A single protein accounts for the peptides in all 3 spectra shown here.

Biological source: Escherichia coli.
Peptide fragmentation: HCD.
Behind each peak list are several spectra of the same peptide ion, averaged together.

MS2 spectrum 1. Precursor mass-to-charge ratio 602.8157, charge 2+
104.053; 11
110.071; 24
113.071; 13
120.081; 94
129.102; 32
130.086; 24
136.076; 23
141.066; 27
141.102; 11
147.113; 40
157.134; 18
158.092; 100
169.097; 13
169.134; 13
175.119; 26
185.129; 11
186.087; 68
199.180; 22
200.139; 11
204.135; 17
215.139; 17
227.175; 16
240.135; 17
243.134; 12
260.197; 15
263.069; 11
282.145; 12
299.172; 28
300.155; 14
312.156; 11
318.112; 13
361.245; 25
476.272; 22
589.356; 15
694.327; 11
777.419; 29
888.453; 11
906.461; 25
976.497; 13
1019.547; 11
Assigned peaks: 158.092 is a2, 186.087 is b2, 147.113 is y1, 129.102 is y1-H2O, 777.419 is y7, 299.172 is b3, 906.461 is y8, 361.245 is y3, 130.086 is y1-NH3, 476.272 is y4, 157.134 is internal AL-CO, 215.139 is internal TL, 589.356 is y5, 260.197 is y2, 300.155 is internal LEG, 318.112 is internal EGM, 243.134 is internal LE, 282.145 is b3-NH3, 1019.547 is y9, 185.129 is internal AL, 888.453 is y8-H2O, 104.053 is imm. M
Best hit: NALEGMLDTLK (confidence 99%)

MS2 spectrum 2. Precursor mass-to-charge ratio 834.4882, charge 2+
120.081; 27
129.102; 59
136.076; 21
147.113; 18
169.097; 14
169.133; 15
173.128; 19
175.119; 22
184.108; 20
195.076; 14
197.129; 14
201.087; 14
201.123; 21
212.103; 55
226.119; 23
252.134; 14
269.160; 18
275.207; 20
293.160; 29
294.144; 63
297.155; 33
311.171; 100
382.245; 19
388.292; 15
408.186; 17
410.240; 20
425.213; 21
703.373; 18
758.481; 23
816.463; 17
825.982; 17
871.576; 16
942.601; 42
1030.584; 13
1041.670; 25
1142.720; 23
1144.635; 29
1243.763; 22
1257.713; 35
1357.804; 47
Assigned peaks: 311.171 is b3, 294.144 is b3-NH3, 129.102 is y1-H2O, 212.103 is b2, 1357.804 is y13, 942.601 is y9, 293.160 is b3-H2O, 1041.670 is y10, 758.481 is y7, 1142.720 is y11, 1243.763 is y12, 425.213 is b4, 201.123 is internal TV, 184.108 is a2, 275.207 is y2, 173.128 is internal TV-CO, 147.113 is y1, 825.982 is precursor-NH3++, 408.186 is b4-NH3, 388.292 is y3, 169.133 is internal PV-CO, 197.129 is internal PV, 201.087 is internal AE, 195.076 is b2-NH3
Best hit: NPVNTTVAIAAEVLKK (confidence 99%)

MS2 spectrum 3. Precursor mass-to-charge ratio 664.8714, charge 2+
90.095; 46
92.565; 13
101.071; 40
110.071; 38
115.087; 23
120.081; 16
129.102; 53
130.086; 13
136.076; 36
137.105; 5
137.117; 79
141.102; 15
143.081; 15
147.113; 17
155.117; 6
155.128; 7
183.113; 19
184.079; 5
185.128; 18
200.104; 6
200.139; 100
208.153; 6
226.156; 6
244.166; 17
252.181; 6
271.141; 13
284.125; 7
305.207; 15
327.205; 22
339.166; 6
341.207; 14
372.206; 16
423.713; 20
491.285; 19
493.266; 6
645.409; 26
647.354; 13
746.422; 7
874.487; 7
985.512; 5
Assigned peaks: 200.139 is a2, 129.102 is y1-H2O, 101.071 is imm. Q, 327.205 is b3, 244.166 is y2, 147.113 is y1, 130.086 is y1-NH3, 647.354 is y6, 874.487 is y8, 746.422 is y7, 493.266 is y9-NH3++, 226.156 is y2-H2O, 985.512 is y9-NH3
Best hit: NLVQQVAKTCPK (confidence 99%)

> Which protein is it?
Malate dehydrogenase (mdh, P61889).

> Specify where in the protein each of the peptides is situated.
NLVQQVAKTCPK (100-111), NPVNTTVAIAAEVLKK (119-134), NALEGMLDTLK (290-300).

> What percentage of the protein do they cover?
39 of the 312 residues, or 12%.